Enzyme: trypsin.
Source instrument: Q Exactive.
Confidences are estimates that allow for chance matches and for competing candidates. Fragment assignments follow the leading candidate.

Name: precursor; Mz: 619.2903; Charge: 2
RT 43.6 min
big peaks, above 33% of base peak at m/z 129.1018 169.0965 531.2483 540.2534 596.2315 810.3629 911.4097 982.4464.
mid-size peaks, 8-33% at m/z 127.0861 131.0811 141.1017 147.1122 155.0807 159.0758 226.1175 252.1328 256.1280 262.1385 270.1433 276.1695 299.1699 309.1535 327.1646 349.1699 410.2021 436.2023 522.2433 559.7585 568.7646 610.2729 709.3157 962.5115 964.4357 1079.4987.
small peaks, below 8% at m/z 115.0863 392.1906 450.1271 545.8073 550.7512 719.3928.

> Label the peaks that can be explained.
y_1 = 147.1122, y_2 = 262.1385, y_3 = 349.1699, y_4 = 436.2023, y_5 = 596.2315, y_6 = 709.3157, y_7 = 810.3629, y_8 = 911.4097, y_9 = 982.4464, y_10 = 1079.4987, y_10²⁺ = 540.2534, y_11²⁺ = 568.7646, b_2 = 159.0758, b_3 = 256.1280, b_4 = 327.1646, y_1-H2O = 129.1018, y_9-H2O = 964.4357, y_10-H2O²⁺ = 531.2483, y_11-H2O²⁺ = 559.7585, b_4-H2O = 309.1535, b_5-H2O = 410.2021, a_2 = 131.0811, a_4 = 299.1699, int. GP-CO = 127.0861, int. PA-CO = 141.1017, int. GP = 155.0807, int. PA = 169.0965, int. GPA = 226.1175, int. PAT-H2O = 252.1328, int. PAT = 270.1433, int. C[Carbamidomethyl]SSD = 450.1271

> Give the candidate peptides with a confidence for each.
1. TGPATTIC[Carbamidomethyl]SSDK (prob. 99%)

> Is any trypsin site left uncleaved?
No.

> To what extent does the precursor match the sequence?
The theoretical value, m/z 619.2901, yields a relative error of +0.3 ppm.